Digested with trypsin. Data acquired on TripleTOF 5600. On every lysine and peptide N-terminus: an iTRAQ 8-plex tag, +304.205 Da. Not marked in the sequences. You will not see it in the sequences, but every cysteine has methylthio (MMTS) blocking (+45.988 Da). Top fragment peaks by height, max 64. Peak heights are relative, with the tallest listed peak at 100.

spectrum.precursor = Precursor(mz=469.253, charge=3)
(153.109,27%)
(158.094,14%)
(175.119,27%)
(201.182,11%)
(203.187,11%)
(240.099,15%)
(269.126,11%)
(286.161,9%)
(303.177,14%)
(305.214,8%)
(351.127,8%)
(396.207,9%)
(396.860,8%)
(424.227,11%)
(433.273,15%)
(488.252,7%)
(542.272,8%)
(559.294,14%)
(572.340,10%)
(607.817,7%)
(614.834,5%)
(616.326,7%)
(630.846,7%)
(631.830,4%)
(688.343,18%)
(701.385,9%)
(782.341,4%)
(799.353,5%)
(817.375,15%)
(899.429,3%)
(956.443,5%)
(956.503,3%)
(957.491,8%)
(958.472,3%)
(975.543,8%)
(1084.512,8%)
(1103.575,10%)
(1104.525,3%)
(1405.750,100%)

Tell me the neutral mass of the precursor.
It is 1404.737 Da, since (m/z − 1.00728) × 3 gives that value.

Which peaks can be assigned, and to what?
y1-NH3 at 158.094, y1 at 175.119, y2 at 303.177, intact tag at 305.214, b4 2+ at 424.227, b1 at 433.273, b5 2+ at 488.252, y4-NH3 at 542.272, y4 at 559.294, b2-NH3 at 572.340, b7-NH3 2+ at 607.817, b7 2+ at 616.326, y5 at 688.343, b3-NH3 at 701.385, y6 at 817.375, y7-NH3 at 956.443, b5-H2O at 957.491, b5-NH3 at 958.472, b6 at 1103.575, p at 1405.750

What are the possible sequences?
QREEQQQR
Confidence: secure, 99%
Next best: nothing close